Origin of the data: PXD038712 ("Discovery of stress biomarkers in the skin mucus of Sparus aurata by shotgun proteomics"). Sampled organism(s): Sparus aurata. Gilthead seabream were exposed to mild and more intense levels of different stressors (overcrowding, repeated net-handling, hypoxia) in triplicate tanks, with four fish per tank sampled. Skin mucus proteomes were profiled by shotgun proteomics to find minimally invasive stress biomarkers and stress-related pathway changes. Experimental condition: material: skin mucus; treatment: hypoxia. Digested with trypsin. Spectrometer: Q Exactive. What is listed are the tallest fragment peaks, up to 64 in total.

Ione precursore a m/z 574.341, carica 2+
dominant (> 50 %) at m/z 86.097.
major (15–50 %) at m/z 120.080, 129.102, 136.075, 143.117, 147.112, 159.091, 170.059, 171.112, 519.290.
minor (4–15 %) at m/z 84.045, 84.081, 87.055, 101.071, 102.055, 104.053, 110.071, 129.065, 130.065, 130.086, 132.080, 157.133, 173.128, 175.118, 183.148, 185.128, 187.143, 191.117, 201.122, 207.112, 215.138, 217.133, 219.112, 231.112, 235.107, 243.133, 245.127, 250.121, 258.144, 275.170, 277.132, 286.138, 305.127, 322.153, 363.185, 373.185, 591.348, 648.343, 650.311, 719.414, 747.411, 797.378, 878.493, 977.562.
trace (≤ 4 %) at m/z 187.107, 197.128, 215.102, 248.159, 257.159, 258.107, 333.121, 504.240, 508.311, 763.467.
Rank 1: AVVDAAIFLTK - 99%
Modified residues: none; Matched intensity: 40%; Backbone bonds with an ion: 6 of 10; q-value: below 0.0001; Source protein: Myotubularin related protein 6 (MTMR6, A0A671WC50); Location: 325-335; Organism: Sparus aurata; Precursor neutral mass: 1146.667 Da; Stretches of unproven order: A1-V2, A5-I7, F8-L9
Annotation: {"immonium K-NH3": 84.081, "immonium L/I": 86.097, "immonium F": 120.080, "y_1-H2O": 129.102, "y_1-NH3": 130.086, "a_2": 143.117, "y_1": 147.112, "b_2": 171.112, "y_2": 248.159, "internal DAA": 258.107, "internal VDA": 286.138, "y_4": 508.311, "y_7": 763.467, "y_8": 878.493, "y_9": 977.562}